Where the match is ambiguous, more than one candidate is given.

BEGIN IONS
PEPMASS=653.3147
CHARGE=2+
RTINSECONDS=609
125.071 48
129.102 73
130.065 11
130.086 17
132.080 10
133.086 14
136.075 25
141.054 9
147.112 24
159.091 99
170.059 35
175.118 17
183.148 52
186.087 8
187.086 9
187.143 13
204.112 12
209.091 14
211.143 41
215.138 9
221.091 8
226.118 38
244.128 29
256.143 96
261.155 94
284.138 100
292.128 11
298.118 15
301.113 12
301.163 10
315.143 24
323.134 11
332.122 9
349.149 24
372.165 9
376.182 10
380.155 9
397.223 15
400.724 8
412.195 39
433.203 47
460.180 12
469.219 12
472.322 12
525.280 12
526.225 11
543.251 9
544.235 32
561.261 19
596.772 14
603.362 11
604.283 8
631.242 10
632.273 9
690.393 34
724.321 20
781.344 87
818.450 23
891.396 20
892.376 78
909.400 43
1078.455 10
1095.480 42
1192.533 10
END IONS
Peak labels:
* 284.138 = internal-PW
* 159.091 = immonium W
* 256.143 = internal-PW-CO
* 261.155 = y2
* 781.344 = y7
* 892.376 = y8-NH3
* 129.102 = y1-H2O
* 183.148 = a2
* 433.203 = y4
* 909.400 = y8
* 1095.480 = y9
* 211.143 = b2
* 412.195 = internal-PWQ
* 544.235 = y5-NH3
* 244.128 = y2-NH3
* 136.075 = immonium Y
* 315.143 = internal-WQ
* 349.149 = internal-QGY
* 147.112 = y1
* 724.321 = y6
* 891.396 = y8-H2O
* 561.261 = y5
* 130.086 = y1-NH3
* 397.223 = b3
* 596.772 = y10^2+
* 301.113 = internal-QGD
* 525.280 = b4
* 469.219 = internal-PWQG
* 292.128 = internal-YQ
* 1078.455 = y9-NH3
* 1192.533 = y10
* 376.182 = y3
* 543.251 = y5-H2O
* 372.165 = internal-WQG
* 221.091 = internal-GY
* 186.087 = internal-QG
Leading candidate: LPWQGYQGDNK
Confidence in the match: near certain
Theoretical neutral mass: 1304.6149 Da | Bond coverage: 10 of 10 | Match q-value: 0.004 | Stretches of unproven order: none

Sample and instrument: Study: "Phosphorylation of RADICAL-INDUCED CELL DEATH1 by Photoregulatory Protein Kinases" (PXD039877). The sample comes from Arabidopsis thaliana. Sample conditions: material: recombinant GST-RCD1 protein; treatment: in vitro kinase assay with GST-PPK2; extract: TiO2 phosphopeptide enrichment. Proteolysis: trypsin. These are HCD spectra acquired on Q Exactive HF.